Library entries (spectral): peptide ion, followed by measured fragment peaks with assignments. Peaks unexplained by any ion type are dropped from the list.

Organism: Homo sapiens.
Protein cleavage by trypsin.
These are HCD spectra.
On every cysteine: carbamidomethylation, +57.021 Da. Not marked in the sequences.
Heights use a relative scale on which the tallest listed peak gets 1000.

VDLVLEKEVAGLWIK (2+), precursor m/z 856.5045
328.188; 1000 [b3]
1285.755; 795 [y11]
1172.671; 645 [y10]
1043.628; 532 [y9]
159.092; 521 [Imm-W]
915.533; 472 [y8]
749.458; 422 [y13^2]
427.257; 394 [b4]
1266.734; 336 [b12]
260.198; 296 [y2]
687.421; 295 [y6]
616.384; 258 [y5]
446.278; 257 [y3]
147.113; 230 [y1]
786.490; 230 [y7]
643.382; 214 [y11^2]
399.262; 209 [a4]
441.273; 191 [int(DLVL)]
692.916; 168 [y12^2]
1025.593; 158 [b9]
926.522; 154 [b8]
1153.650; 144 [b11]
Match confidence: firm, 99%

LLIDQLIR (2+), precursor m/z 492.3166
757.458; 1000 [y6]
199.181; 544 [a2]
644.374; 509 [y5]
227.176; 278 [b2]
529.347; 223 [y4]
870.541; 188 [y7]
175.119; 72 [y1]
401.288; 35 [y3]
357.177; 34 [int(IDQ)]
288.203; 28 [y2]
470.262; 26 [int(LIDQ)]
379.233; 24 [y6^2]
229.119; 19 [int(ID)]
512.321; 15 [y4-NH3]
740.433; 14 [y6-NH3]
201.124; 14 [int(ID-CO)]
627.349; 13 [y5-NH3]
583.345; 11 [b5]
435.775; 10 [y7^2]
Match confidence: firm, 99%

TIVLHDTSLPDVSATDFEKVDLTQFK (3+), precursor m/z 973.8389
970.489; 1000 [y17^2]
1247.114; 883 [y22^2]
314.208; 848 [b3]
1178.585; 829 [y21^2]
962.533; 795 [b9-H2O]
980.545; 743 [b9]
215.140; 676 [b2]
1121.573; 570 [y20^2 13C]
968.172; 522 [precursor-NH3^3]
850.469; 443 [y7]
294.182; 409 [y2]
1192.624; 391 [b11]
1470.750; 389 [y12]
751.401; 383 [y6]
902.463; 353 [y24^3]
636.374; 349 [y5]
187.145; 348 [a2]
1121.071; 347 [y20^2]
978.564; 344 [y8]
1369.704; 332 [y11]
Match confidence: firm, 99%